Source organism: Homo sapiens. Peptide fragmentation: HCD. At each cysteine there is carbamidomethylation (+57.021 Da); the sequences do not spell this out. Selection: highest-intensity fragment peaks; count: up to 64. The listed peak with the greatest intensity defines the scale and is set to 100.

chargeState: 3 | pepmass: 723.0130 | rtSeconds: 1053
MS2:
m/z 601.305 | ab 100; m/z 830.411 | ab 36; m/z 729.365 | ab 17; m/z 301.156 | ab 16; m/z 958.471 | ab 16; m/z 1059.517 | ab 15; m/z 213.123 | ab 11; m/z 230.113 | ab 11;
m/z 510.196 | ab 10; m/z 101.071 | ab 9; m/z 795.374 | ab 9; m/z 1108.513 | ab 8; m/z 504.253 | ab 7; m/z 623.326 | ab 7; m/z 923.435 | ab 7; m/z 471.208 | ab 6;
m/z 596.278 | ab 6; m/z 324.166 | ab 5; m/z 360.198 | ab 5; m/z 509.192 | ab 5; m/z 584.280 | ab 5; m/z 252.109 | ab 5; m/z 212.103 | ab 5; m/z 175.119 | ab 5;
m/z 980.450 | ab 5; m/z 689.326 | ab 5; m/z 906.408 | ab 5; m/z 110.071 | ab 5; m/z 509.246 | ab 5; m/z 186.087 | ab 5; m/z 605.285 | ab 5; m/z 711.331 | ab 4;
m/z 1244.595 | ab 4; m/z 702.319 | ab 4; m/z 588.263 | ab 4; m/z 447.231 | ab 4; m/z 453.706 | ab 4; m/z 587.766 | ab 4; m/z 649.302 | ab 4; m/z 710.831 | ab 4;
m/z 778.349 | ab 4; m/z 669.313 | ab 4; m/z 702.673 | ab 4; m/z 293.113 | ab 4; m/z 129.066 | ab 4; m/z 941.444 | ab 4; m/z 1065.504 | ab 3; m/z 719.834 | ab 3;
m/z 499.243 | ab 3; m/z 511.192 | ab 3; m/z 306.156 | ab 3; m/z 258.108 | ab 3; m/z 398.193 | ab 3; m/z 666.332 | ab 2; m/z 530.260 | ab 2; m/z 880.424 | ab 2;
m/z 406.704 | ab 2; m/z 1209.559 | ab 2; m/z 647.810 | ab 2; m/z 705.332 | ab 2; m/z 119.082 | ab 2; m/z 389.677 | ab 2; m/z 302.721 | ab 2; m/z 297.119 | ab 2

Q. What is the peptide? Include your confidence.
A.
1) VSHGGAR[Deamidated]EQGQTQTQPGSGQR	99%

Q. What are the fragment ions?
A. 601.305 y6; 830.411 y8; 729.365 y7; 301.156 y6^2+; 958.471 y9; 1059.517 y10; 230.113 int QT; 101.071 imm(Q); 795.374 b8; 1108.513 b11; 504.253 y5; 923.435 b9; 596.278 b12-18^2+; 324.166 b3; 360.198 y3; 584.280 y6-17; 252.109 int HGG; 212.103 int QT-18; 175.119 y1; 980.450 b10; 906.408 b9-17; 110.071 imm(H); 509.246 b6; 186.087 int QG; 605.285 b12^2+; 711.331 b14-18^2+ 13C; 1244.595 y12; 447.231 y4; 453.706 b9-17^2+; 649.302 b7-17; 710.831 b14-18^2+; 778.349 b8-17; 669.313 b13^2+; 129.066 int GA; 941.444 y9-17; 719.834 b14^2+; 306.156 b3-18; 258.108 int EQ; 398.193 b8^2+; 666.332 b7; 530.260 y10^2+; 406.704 y8-18^2+; 1209.559 b12; 389.677 b8-17^2+

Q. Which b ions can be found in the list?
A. b3, b6, b7, b8, b9, b10, b11, b12, b13 and b14.

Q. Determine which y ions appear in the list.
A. y1, y3, y4, y5, y6, y7, y8, y9, y10 and y12.

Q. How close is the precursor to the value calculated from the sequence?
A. m/z calculated: 723.0127. Resulting error: +0.4 ppm.